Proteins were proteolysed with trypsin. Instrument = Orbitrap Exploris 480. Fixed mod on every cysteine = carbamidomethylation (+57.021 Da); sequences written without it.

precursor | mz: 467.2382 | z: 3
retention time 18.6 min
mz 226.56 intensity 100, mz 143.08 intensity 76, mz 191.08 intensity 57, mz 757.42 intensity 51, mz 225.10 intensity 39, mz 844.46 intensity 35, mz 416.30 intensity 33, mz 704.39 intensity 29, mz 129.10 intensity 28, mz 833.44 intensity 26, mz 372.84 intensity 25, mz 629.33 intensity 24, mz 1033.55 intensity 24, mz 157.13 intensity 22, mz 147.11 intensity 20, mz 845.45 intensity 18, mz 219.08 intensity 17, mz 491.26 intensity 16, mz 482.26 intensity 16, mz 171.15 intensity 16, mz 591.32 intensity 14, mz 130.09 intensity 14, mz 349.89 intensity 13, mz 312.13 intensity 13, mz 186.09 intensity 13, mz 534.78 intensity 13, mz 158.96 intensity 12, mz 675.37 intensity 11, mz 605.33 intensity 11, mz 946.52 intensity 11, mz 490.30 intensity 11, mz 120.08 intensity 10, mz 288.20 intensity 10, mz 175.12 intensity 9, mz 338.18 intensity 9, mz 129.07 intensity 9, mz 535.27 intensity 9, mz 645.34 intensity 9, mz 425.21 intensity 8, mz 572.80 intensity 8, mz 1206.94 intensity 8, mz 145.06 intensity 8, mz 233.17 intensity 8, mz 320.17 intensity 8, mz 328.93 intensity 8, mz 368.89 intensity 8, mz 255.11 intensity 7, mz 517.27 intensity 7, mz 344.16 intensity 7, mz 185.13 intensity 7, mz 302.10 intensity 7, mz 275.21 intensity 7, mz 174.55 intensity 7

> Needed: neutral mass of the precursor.
1398.693 Da, found by subtracting 1.00728 from the m/z and multiplying the difference by 3.

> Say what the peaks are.
147.11 → y1 +K
416.30 → y3 +LR
757.42 → y6 +PED
844.46 → y7 +S
491.26 → y8++ +H
534.78 → y9++ +S
591.32 → y10++ +I
219.08 → b2 +SM
129.10 → y1-H2O
130.09 → y1-NH3
482.26 → y8-H2O++
191.08 → a2
312.13 → internal SHS

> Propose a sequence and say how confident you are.
SMISHSPEDLRK - very high, 99%

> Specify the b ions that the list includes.
b2.